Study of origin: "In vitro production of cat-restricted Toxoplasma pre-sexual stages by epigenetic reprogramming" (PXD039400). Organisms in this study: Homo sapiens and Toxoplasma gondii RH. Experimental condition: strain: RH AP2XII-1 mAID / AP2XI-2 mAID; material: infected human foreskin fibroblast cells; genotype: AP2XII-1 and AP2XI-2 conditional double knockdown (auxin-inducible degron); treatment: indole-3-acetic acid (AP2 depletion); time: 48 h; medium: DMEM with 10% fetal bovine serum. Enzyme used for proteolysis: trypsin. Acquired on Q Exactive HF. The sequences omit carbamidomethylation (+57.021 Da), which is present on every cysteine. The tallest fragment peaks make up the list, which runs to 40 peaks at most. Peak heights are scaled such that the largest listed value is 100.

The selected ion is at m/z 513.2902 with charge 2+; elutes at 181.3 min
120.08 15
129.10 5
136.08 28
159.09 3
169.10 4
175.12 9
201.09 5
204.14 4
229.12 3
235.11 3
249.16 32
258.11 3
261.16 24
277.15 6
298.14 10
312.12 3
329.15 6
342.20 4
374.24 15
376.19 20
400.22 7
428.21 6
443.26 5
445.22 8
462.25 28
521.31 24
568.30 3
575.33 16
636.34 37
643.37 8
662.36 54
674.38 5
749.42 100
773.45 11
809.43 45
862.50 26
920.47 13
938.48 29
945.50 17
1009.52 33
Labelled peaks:
204.14 y2+
261.16 y3+
374.24 y4+
521.31 y5+
636.34 y6+
749.42 y7+
862.50 y8+
277.15 b2+
129.10 y1-H2O+
249.16 a2+
229.12 LD internal
342.20 LLD internal
376.19 LDF internal
120.08 immonium F
136.08 immonium Y
Top hit: YLLDFIGGK
Reliability: confident
PTMs: none; Chemical formula: C50H76N10O13; Calculated monoisotopic mass: 1024.5593 Da; Mass error: +6.3 ppm; Matched intensity: 51%; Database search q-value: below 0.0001; Source protein: Putative transmembrane protein (BN1205_025230, V4Z655); Residues: 1205-1213; Residues the ladder does not order: G8-K9